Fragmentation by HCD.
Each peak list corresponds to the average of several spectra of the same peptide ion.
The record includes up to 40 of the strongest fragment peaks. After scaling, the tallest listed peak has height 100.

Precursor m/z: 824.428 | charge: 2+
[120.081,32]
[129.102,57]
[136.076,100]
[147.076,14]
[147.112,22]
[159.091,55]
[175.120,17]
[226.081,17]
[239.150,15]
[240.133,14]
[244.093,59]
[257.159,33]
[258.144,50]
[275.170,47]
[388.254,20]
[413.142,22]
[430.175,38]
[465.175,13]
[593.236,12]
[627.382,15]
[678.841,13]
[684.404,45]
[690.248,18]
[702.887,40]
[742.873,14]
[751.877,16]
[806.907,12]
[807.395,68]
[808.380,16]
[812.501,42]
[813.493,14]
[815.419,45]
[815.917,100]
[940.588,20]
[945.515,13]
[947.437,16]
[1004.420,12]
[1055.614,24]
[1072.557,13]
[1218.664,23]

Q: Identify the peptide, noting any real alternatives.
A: QDWYDKKGPAAIQK
P(correct): 99%

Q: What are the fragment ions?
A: y1-H2O+ (129.102) | imm. Y (136.076) | y1+ (147.112) | imm. W (159.091) | b2-H2O+ (226.081) | int(PAA) (240.133) | b2+ (244.093) | y2-H2O+ (257.159) | y2-NH3+ (258.144) | y2+ (275.170) | y3+ (388.254) | b3-NH3+ (413.142) | b3+ (430.175) | int(DWY) (465.175) | b4+ (593.236) | y6+ (627.382) | b12-NH3++ (678.841) | y7+ (684.404) | b5-H2O+ (690.248) | y12++ (702.887) | b13-NH3++ (742.873) | y13-NH3++ (751.877) | y8+ (812.501) | y8+ iso1 (813.493) | parent-H2O++ (815.419) | parent-NH3++ (815.917) | y9+ (940.588) | b7-NH3+ (947.437) | y10+ (1055.614) | y11+ (1218.664)

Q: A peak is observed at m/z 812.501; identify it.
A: The peak at m/z 812.501 is y8+: the last 8 residues (KGPAAIQK), charge 1+.

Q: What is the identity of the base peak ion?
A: m/z 815.917: parent-NH3++, the whole peptide after loss of ammonia.

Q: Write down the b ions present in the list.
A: b2, b3 and b4.

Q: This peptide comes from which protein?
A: Keratin, type I cytoskeletal 9 (KRT9, P35527), residues 186 to 199.